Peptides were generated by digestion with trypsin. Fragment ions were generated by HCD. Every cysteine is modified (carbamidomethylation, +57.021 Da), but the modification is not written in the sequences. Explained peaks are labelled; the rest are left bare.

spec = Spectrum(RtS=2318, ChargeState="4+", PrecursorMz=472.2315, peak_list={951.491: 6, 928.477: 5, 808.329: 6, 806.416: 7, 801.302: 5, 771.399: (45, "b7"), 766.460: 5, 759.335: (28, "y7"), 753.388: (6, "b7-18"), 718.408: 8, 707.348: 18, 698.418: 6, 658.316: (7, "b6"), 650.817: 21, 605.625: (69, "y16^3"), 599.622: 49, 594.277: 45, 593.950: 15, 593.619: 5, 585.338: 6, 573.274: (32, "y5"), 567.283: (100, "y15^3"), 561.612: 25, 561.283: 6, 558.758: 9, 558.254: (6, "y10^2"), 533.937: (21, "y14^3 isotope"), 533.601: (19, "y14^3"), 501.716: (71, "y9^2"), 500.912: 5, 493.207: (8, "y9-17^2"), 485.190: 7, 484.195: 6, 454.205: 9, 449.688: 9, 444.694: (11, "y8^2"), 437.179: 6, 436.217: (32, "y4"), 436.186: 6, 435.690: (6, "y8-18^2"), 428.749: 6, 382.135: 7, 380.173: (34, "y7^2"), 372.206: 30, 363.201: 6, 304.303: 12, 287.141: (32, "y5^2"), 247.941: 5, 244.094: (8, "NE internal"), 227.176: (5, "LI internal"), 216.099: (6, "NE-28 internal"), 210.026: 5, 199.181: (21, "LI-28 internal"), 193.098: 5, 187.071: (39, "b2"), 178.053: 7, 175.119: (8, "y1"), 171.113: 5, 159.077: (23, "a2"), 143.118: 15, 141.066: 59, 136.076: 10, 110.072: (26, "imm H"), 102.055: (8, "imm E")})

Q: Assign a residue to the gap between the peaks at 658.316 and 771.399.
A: The gap is 113.083, which matches leucine or isoleucine (L/I), residue mass 113.084.

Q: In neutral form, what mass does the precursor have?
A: Mass (neutral) 1884.897 Da, computed as (m/z − 1.00728) × 4.

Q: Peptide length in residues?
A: It contains 17 residues.

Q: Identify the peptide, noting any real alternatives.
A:
  ADTVRDLINEGEHSSSR (99%)